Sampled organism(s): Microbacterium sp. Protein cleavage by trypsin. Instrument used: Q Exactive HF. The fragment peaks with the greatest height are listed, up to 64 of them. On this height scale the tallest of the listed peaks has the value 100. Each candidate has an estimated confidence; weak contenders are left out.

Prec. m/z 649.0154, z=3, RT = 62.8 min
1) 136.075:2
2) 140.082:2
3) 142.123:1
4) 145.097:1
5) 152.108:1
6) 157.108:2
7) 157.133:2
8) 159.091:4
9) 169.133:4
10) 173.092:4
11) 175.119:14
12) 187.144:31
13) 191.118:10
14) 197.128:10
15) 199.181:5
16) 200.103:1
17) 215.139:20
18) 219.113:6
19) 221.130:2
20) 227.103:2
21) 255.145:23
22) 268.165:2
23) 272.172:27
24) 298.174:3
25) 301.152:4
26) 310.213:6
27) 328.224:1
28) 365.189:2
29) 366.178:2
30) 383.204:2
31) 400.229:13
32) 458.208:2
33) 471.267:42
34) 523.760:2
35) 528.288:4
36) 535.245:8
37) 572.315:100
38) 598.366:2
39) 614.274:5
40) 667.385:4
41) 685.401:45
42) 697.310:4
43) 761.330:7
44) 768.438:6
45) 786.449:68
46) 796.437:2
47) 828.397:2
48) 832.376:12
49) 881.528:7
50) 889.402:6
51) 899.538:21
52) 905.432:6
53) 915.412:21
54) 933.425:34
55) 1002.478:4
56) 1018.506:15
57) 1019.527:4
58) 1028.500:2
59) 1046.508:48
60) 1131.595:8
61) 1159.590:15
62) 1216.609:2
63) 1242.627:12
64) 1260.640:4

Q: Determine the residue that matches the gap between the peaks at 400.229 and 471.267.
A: The gap amounts to 71.038; the matching residue is alanine (A) at residue mass 71.037.

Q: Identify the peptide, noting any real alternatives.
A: FAC(cam)RPEATLLTLTAQPR
Match confidence: high, 99%

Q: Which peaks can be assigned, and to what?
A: 572.315 = y(5) | 786.449 = y(7) | 1046.508 = b(9) | 685.401 = y(6) | 471.267 = y(4) | 933.425 = b(8) | 187.144 = internal-TL-CO | 272.172 = y(2) | 255.145 = y(2)-NH3 | 899.538 = y(8) | 915.412 = b(8)-H2O | 215.139 = internal-TL | 1159.590 = b(10) | 1018.506 = a(9) | 175.119 = y(1) | 400.229 = y(3) | 1242.627 = b(11)-H2O | 832.376 = b(7) | 191.118 = a(2) | 197.128 = internal-TL-H2O | 1131.595 = a(10) | 535.245 = b(4) | 881.528 = y(8)-H2O | 768.438 = y(7)-H2O | 310.213 = internal-TLL-H2O | 219.113 = b(2) | 905.432 = a(8) | 667.385 = y(6)-H2O | 301.152 = internal-TAQ | 1260.640 = b(11) | 173.092 = internal-AT | 458.208 = b(8)-H2O++ | 1028.500 = b(9)-H2O | 383.204 = y(3)-NH3 | 157.108 = y(1)-H2O | 227.103 = internal-PE | 523.760 = b(9)++ | 145.097 = internal-AT-CO | 200.103 = internal-AQ | 328.224 = internal-TLL

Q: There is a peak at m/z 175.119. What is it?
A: You are looking at y(1) at m/z 175.119, which corresponds to the last residue (R), charge 1+.

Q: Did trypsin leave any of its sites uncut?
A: Zero missed sites.

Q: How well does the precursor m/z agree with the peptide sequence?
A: The calculated value is m/z 649.0156, and the resulting error is -0.4 ppm.

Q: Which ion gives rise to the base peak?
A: The ion observed at m/z 572.315 is y(5). It represents the last 5 residues (TAQPR), charge 1+.